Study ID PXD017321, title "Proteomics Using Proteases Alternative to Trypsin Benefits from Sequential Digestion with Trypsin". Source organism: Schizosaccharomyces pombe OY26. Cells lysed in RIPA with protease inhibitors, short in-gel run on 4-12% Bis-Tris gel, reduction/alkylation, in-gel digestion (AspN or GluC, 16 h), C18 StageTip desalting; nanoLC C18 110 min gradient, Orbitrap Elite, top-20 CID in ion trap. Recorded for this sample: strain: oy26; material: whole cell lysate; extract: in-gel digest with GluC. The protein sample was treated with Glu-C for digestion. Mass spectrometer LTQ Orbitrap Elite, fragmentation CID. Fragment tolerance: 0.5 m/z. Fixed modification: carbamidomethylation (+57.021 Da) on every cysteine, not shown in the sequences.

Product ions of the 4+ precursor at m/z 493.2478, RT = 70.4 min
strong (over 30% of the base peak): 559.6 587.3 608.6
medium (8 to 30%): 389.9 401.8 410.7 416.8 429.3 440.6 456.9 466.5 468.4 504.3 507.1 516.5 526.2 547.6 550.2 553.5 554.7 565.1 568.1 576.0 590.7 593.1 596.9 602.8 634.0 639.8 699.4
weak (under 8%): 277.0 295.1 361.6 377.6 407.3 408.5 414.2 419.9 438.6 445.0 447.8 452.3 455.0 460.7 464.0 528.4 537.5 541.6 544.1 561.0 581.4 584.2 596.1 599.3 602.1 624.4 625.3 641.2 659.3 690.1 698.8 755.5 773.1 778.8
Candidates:
1. YCKRAVPMKIWIEM(+15.99)E: fairly confident, 95%
Chemical formula: C88H140N22O23S3 | Bonds covered: 7 of 14 | From protein: Fructose-bisphosphate aldolase (fba1, P36580) | Position in protein: 159-173 | Observed mass: 1968.962 Da
Interpreted peaks: 295.1: y2+, 596.9: y9++, 452.3: b3+, 389.9: b6++, 568.1: b9++, 416.8: b10+++, 516.5: b12+++, 559.6: b13+++, 608.6: b14+++, 429.3: b7-H2O++